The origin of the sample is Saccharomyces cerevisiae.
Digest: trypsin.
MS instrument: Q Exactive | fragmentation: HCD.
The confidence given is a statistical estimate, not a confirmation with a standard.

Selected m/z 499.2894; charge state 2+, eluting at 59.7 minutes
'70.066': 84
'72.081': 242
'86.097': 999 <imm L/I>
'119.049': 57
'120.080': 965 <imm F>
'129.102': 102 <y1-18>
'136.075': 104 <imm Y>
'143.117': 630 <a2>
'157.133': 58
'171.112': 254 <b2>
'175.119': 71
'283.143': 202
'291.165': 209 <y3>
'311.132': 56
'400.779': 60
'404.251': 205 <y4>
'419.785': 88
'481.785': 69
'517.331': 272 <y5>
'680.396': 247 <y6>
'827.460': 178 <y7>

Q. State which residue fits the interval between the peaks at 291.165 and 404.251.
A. The distance between the peaks is 113.086, which fits the residue mass of leucine or isoleucine (L/I), 113.084.

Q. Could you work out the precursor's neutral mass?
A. Using (m/z − 1.00728) × 2, the mass is 996.564 Da.

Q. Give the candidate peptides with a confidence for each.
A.
- GLFYIISGK, confident

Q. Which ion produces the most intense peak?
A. mz=86.097; ion=imm L/I; description=the immonium ion of leucine or isoleucine

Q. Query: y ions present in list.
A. y3, y4, y5, y6 and y7.

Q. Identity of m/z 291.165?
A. The ion y3 accounts for m/z 291.165: the last 3 residues (SGK), charge 1+.